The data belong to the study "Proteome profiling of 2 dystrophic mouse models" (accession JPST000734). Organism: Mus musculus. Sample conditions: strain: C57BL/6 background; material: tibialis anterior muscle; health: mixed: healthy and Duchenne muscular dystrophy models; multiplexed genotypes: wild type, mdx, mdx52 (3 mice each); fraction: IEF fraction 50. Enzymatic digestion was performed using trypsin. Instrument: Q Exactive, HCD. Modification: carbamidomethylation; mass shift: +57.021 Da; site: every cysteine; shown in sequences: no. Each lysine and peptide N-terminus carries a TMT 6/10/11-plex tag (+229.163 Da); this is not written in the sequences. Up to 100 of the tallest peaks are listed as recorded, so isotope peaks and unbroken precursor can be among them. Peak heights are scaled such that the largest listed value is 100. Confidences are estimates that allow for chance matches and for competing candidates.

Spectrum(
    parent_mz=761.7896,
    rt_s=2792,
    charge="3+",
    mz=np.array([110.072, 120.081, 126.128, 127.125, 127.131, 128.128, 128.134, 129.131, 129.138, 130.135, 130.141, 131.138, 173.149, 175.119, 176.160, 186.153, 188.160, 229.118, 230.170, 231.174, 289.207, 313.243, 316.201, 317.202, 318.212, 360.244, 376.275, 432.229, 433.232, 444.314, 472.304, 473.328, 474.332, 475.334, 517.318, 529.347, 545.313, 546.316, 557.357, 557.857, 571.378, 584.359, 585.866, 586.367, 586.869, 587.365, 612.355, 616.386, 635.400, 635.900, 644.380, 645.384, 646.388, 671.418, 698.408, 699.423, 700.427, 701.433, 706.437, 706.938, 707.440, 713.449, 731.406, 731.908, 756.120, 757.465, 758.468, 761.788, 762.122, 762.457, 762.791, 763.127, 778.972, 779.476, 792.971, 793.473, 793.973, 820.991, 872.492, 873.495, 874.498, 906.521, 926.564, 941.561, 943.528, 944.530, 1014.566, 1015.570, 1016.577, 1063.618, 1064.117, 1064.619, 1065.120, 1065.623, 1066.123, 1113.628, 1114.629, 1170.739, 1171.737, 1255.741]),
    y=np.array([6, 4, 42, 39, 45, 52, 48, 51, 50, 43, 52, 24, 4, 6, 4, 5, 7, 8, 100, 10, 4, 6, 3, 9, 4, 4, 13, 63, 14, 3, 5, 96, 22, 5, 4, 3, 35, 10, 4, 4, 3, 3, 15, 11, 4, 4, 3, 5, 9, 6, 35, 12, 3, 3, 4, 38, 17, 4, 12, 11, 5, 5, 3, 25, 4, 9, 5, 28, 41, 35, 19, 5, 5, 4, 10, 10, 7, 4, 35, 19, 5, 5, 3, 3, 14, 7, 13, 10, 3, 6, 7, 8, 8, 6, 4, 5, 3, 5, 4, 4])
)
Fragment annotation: reporter at 126.128; reporter at 127.125; reporter at 127.131; reporter at 128.128; reporter at 128.134; reporter at 129.131; reporter at 129.138; reporter at 130.135; reporter at 130.141; reporter at 131.138; internal-DL at 229.118; intact tag at 230.170; intact tag M+1 at 231.174; a1 at 289.207; b1 at 317.202; y1 at 376.275; b2 at 432.229; b2 M+1 at 433.232; y2 at 473.328; y2 M+1 at 474.332; y2 M+2 at 475.334; a3 at 517.318; b3 at 545.313; b3 M+1 at 546.316; y6(2+) at 557.357; y6(2+) M+1 at 557.857; internal-VGGK at 571.378; y3-18 at 584.359; y7(2+) at 585.866; y7(2+) M+1 at 586.367; y7(2+) M+2 at 586.869; y7(2+) M+3 at 587.365; a4 at 616.386; y8(2+) at 635.400; y8(2+) M+1 at 635.900; b4 at 644.380; b4 M+1 at 645.384; b4 M+2 at 646.388; y4 at 699.423; y4 M+1 at 700.427; y4 M+2 at 701.433; y10(2+) at 706.437; y10(2+) M+1 at 706.938; y10(2+) M+2 at 707.440; precursor-17(3+) at 756.120; b5 at 757.465; b5 M+1 at 758.468; precursor(3+) at 761.788; precursor(3+) M+1 at 762.122; precursor(3+) M+2 at 762.457; precursor(3+) M+3 at 762.791; b12(2+) at 792.971; b12(2+) M+1 at 793.473; b12(2+) M+2 at 793.973; b6 at 872.492; b6 M+1 at 873.495; b6 M+2 at 874.498; y14(2+) at 926.564; b7 at 943.528; b7 M+1 at 944.530; b8 at 1014.566; b8 M+1 at 1015.570; b8 M+2 at 1016.577; b9 at 1113.628; b9 M+1 at 1114.629
Possible identities:
#1 SDLVLDAAVGGKPEPK, 99%
Mods: only the fixed ones | Cleavages seen: 13 of 15 | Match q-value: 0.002 | Organism: Mus musculus | Precursor neutral mass: 2282.347 Da | Termini: one end was not made by the enzyme